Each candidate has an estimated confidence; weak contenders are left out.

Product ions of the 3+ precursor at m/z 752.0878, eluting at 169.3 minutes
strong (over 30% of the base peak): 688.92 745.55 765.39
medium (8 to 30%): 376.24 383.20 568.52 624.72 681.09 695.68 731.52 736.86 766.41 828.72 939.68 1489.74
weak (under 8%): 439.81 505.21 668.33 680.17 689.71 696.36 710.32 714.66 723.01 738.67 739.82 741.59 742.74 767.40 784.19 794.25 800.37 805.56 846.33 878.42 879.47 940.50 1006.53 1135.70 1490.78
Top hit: NMGAHAVVLELLQIPYEK(+229.16)
Probability: 90%
Chemical formula: C100[13C]4H169N24[15N]O28S; Intensity explained: 73%; Species: Homo sapiens
Ion assignments: 765.39 is y4, 688.92 is b13 2+, 745.55 is b14 2+, 736.86 is b14-NH3 2+ or b14-H2O 2+, 766.41 is y4 M+1, 568.52 is b11 2+, 383.20 is y4 2+, 624.72 is b12 2+, 828.72 is y12-NH3 2+, 376.24 is y1, 681.09 is y9 2+ or b7, 939.68 is b17 2+, 1489.74 is b14, 878.42 is y5, 1006.53 is y6, 439.81 is y5 2+, 1490.78 is b14 M+1, 505.21 is y2, 668.33 is y3, 1135.70 is b11, 879.47 is y5 M+1

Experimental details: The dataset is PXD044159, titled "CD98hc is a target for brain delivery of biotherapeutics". Species of origin: Homo sapiens. The proteins underwent trypsin digestion. Instrument: Orbitrap Fusion (fragmentation by CID). Fragment masses are of low resolution, good to about 0.5 m/z.